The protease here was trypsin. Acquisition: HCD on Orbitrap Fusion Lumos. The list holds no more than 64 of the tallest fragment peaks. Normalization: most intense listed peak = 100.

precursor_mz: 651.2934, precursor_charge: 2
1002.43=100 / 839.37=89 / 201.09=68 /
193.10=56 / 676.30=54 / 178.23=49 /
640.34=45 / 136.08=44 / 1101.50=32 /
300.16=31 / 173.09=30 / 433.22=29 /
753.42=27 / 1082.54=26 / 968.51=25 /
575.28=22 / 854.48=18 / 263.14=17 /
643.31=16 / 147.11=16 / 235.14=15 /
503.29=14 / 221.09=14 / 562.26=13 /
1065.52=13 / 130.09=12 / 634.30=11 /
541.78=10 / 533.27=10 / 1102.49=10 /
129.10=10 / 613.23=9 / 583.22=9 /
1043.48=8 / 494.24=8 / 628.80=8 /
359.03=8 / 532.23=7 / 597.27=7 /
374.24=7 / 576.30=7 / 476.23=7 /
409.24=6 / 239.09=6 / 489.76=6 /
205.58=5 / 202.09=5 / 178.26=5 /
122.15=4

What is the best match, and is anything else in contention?
  AEVYYNEGSGGR: secure, 99%

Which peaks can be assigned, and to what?
136.08 = immonium Y | 173.09 = a2+ | 201.09 = b2+ | 235.14 = VY-CO internal | 263.14 = VY internal | 300.16 = b3+ | 433.22 = y5+ | 562.26 = y6+ | 676.30 = y7+ | 839.37 = y8+ | 1002.43 = y9+ | 1101.50 = y10+

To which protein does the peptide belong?
Tubulin beta chain (TUBB1, Q84TG9, Pyropia yezoensis), residues 47 to 58.

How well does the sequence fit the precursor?
The calculated m/z is 651.2915, so the error is +3.0 ppm.

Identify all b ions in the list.
b2 and b3.